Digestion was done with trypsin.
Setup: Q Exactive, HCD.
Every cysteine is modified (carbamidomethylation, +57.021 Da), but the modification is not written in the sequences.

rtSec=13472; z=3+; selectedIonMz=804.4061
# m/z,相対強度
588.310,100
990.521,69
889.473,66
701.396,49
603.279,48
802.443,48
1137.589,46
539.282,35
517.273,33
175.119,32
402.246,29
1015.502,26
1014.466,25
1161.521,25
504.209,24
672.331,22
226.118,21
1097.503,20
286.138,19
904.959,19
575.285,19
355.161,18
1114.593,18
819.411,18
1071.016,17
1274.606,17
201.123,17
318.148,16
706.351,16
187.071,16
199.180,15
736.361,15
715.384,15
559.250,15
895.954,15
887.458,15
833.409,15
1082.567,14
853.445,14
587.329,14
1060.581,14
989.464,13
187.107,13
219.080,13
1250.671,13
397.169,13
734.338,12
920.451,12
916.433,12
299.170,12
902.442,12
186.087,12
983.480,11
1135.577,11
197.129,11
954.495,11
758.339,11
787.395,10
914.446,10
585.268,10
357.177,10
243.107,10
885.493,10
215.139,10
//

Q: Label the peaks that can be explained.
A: 175.12 = y1, 187.07 = b2, 197.13 = internal-VP, 215.14 = internal-TL, 219.08 = internal-AM(+15.99), 226.12 = internal-PQ, 286.14 = b3, 318.15 = internal-VAM(+15.99), 355.16 = internal-PQE, 357.18 = b4, 402.25 = y3, 504.21 = b5, 517.27 = y4, 539.28 = b6-CH4SO, 559.25 = internal-PQEGF, 575.29 = a6, 585.27 = b6-H2O, 588.31 = y5, 603.28 = b6, 672.33 = internal-PQEGFL, 701.40 = y6, 802.44 = y7, 889.47 = y8, 895.95 = y16-H2O^2, 904.96 = y16^2, 954.50 = y17^2, 990.52 = y9, 1137.59 = y10, 1161.52 = b11, 1250.67 = y11, 1274.61 = b12

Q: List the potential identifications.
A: GEVAM(+15.99)VPQEGFLFTSTLADNLR - fairly high

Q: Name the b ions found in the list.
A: b2, b3, b4, b5, b6, b11 and b12.

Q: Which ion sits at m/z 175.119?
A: m/z 175.119 represents y1, namely the last residue (R), charge 1+.